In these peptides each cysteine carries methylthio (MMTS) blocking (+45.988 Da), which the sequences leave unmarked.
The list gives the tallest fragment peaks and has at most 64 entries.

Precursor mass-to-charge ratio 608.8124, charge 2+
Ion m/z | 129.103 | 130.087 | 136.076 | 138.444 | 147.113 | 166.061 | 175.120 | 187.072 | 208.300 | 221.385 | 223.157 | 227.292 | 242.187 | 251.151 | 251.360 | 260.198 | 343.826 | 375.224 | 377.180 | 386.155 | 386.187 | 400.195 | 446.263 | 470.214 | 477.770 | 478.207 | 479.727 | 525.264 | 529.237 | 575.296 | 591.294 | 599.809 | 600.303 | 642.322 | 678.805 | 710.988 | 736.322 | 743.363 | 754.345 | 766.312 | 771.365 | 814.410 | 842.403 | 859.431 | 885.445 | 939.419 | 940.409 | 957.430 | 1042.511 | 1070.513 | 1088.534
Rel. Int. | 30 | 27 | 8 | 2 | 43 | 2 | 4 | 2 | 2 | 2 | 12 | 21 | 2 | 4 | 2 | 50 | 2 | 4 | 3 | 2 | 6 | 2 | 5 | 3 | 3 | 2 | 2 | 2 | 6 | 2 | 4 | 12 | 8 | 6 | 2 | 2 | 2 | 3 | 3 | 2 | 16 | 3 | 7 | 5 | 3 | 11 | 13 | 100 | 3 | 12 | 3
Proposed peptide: QRDELEADLK
Conf.: almost certain, 99%
Chemical formula: C50H85N15O20
Precursor error: +0.6 ppm
Backbone bonds with an ion: 7 of 9
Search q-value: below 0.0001
Residues the ladder does not order: Q1-D3
Identified fragments:
129.10: y1-H2O
130.09: y1-NH3
147.11: y1
187.07: int. AD
242.19: y2-H2O
260.20: y2
375.22: y3
377.18: b6-H2O 2+
386.19: b6 2+
400.20: b3
446.26: y4
470.21: b8-H2O 2+
529.24: b4
599.81: prec-H2O 2+
600.30: prec-NH3 2+
642.32: b5
754.35: b6-NH3
771.37: b6
814.41: a7
842.40: b7
939.42: b8-H2O
940.41: b8-NH3
957.43: b8
1070.51: b9

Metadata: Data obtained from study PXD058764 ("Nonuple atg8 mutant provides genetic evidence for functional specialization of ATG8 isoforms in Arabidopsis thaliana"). The origin of the sample is Arabidopsis thaliana. The sample: strain: Col-0; material: seedlings, 7-day-old; extract: streptavidin pull-down of biotinylated proteins, on-bead trypsin digest. The protease here was trypsin. These are HCD spectra acquired on Orbitrap Exploris 480.